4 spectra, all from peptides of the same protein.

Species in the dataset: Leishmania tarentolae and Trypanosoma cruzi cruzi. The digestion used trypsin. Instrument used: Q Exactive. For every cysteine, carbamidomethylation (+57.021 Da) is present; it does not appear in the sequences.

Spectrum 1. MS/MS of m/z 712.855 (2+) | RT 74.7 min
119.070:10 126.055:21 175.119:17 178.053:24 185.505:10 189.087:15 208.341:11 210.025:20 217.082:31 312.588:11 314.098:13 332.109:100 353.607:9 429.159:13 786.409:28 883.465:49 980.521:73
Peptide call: SEDLPPPSLNAER 0.99
Peaks accounted for:
mz,ion
175.119,y1
189.087,a2
217.082,b2
314.098,b3-H2O
332.109,b3
786.409,y7
883.465,y8
980.521,y9

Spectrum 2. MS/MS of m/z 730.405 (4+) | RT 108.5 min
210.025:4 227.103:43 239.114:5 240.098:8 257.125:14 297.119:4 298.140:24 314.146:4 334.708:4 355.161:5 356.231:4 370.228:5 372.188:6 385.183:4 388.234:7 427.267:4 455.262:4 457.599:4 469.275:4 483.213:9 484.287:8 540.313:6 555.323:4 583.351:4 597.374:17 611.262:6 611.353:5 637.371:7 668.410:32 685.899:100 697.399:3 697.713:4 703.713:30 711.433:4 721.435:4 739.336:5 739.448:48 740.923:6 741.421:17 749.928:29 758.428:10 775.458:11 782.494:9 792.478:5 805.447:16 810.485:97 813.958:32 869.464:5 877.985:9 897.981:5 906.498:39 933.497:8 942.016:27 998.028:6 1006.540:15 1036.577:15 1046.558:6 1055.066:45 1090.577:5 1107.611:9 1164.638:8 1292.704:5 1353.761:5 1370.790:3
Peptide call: KAGVGALAAAPEAGQQQPSNALLPYALRR 0.99
Peaks accounted for:
mz,ion
227.103,internal PE
257.125,internal QQ
298.140,internal APE
314.146,internal GQQ
334.708,b8++
355.161,internal PEAG
356.231,b4
370.228,b9++
385.183,internal QQQ
388.234,y6++
457.599,y12+++
484.287,b6
597.374,b7
637.371,y11++
668.410,b8
685.899,y12++
703.713,y19+++
721.435,b9-H2O
739.448,b9
740.923,y13-H2O++
741.421,y13-NH3++
749.928,y13++
758.428,y6-NH3
775.458,y6
782.494,a10
792.478,b10-H2O
805.447,y14-NH3++
810.485,b10
813.958,y14++
877.985,y15++
897.981,y16-NH3++
906.498,y16++
933.497,y17-NH3++
942.016,y17++
998.028,y18-NH3++
1006.540,y18++
1036.577,b12
1046.558,y19-NH3++
1055.066,y19++
1090.577,y20++
1107.611,b13
1164.638,b14
1292.704,b15
1353.761,y12-NH3
1370.790,y12

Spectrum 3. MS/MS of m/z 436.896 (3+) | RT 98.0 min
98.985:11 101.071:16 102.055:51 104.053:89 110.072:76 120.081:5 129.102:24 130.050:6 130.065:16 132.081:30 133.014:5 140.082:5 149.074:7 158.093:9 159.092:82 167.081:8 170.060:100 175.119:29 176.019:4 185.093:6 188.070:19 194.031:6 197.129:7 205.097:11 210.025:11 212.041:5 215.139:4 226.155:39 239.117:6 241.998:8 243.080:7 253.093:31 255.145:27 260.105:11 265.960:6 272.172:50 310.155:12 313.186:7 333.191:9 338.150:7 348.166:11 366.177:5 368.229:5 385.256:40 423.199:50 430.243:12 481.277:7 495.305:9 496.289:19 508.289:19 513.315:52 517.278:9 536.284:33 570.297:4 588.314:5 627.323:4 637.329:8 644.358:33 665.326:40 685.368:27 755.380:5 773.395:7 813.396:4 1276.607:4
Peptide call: HDLGLEMQLPR 0.99
Peaks accounted for:
mz,ion
101.071,Imm-Q
102.055,Imm-E
104.053,Imm-M
110.072,Imm-H
158.093,y1-NH3
175.119,y1
253.093,b2
255.145,y2-NH3
260.105,internal MQ
272.172,y2
348.166,b3-H2O
366.177,b3
368.229,y3-NH3
385.256,y3
423.199,b4
495.305,y4-H2O
496.289,y4-NH3
508.289,a5
513.315,y4
536.284,b5
627.323,y5-NH3
637.329,a6
644.358,y5
665.326,b6
755.380,y6-H2O
773.395,y6

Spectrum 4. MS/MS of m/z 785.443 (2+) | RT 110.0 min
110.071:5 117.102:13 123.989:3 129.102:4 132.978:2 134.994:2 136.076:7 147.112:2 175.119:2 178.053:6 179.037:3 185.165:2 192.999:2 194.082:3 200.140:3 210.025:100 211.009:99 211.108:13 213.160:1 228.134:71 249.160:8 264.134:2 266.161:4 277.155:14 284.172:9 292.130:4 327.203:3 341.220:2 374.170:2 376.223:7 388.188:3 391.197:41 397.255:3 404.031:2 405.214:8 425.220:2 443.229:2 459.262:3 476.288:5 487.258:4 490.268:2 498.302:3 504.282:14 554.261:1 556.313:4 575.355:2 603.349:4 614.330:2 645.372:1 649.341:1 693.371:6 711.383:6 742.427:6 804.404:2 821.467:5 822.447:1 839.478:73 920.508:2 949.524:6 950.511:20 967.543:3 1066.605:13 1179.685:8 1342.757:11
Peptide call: VQYLVQPPFTLHK 0.99
Peaks accounted for:
mz,ion
110.071,Imm-H
129.102,y1-H2O
136.076,Imm-Y
147.112,y1
185.165,internal LV-CO
200.140,a2
211.108,b2-NH3
213.160,internal LV
228.134,b2
249.160,internal YL-CO
264.134,internal QY-CO
266.161,y2-H2O
277.155,internal YL
284.172,y2
292.130,internal QY
341.220,internal LVQ
374.170,b3-NH3
376.223,internal YLV
391.197,b3
397.255,y3
405.214,internal QYL
443.229,internal PPFT
459.262,internal PFTL
476.288,a4
487.258,b4-NH3
498.302,y4
504.282,b4
556.313,internal PPFTL
575.355,a5
603.349,b5
645.372,y5
693.371,internal PPFTLH
742.427,y6
821.467,y7-H2O
822.447,y7-NH3
839.478,y7
949.524,y8-H2O
950.511,y8-NH3
967.543,y8
1066.605,y9
1179.685,y10
1342.757,y11

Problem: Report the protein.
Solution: Uncharacterized protein (LtaPh_1911500, A0A640KEZ5, Leishmania tarentolae).

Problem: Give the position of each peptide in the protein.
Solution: KAGVGALAAAPEAGQQQPSNALLPYALRR (11-39), VQYLVQPPFTLHK (52-64), SEDLPPPSLNAER (67-79), HDLGLEMQLPR (80-90).

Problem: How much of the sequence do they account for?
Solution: The protein has 150 residues and they cover 66 of them (44%).